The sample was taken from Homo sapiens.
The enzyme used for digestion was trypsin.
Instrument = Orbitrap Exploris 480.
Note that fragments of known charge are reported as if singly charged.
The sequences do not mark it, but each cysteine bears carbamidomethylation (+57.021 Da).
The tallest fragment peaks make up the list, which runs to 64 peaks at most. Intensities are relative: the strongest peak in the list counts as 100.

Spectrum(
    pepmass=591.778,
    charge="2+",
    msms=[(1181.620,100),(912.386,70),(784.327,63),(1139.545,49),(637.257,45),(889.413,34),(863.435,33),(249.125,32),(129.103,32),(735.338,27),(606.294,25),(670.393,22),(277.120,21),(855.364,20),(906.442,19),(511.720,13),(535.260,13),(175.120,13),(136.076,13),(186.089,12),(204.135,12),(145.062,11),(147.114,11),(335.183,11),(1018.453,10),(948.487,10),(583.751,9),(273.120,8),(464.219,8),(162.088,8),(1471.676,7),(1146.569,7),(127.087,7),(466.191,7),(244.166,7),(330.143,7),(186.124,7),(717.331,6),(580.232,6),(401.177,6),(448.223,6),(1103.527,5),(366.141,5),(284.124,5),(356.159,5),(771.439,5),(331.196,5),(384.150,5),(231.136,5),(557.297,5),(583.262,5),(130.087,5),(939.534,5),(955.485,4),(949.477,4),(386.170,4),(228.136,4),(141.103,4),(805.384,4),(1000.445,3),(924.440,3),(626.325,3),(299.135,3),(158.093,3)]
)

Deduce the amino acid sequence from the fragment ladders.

Precursor m/z 591.778 at 2+ works out to 1181.541 Da neutral mass.

y ladder (C-terminus first), start = water + proton (19.018):
y1 147.114: +128.096 = K
y2 204.135: +57.021 = G
y4 464.219: +260.084 = a gap, perhaps E + M
y5 535.260: +71.041 = A
y6 606.294: +71.034 = A
y7 735.338: +129.044 = E
y8 906.442: +171.104 = K(+43.01)
Difference between MH+ and the last y ion: 276.11 = a gap, perhaps E + F

Beginning at a proton (1.007), read the b ions from the N-terminus:
b2 277.120: +276.113 = a gap, perhaps E + F
b3 448.223: +171.103 = K(+43.01)

The steps fix [276.113]K(+43.01)EAA[260.084]GK, where a mass stands for residues that they leave open.

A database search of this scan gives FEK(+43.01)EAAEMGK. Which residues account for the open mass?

- FE: calculated 276.111, observed 276.113
- EM: calculated 260.083, observed 260.084
The peptide's calculated mass is 1181.539 Da.

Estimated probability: 90%
Ion assignments:
ion	m/z
y_1+	147.114
y_2+	204.135
y_4+	464.219
y_5+	535.260
y_6+	606.294
y_7+	735.338
y_8+	906.442
b_2+	277.120
b_3+	448.223
y_1-H2O+	129.103
y_1-NH3+	130.087
y_2-H2O+	186.124
y_7-H2O+	717.331
y_8-NH3+	889.413
y_9-NH3+	1018.453
a_2+	249.125
parent-NH3++	583.262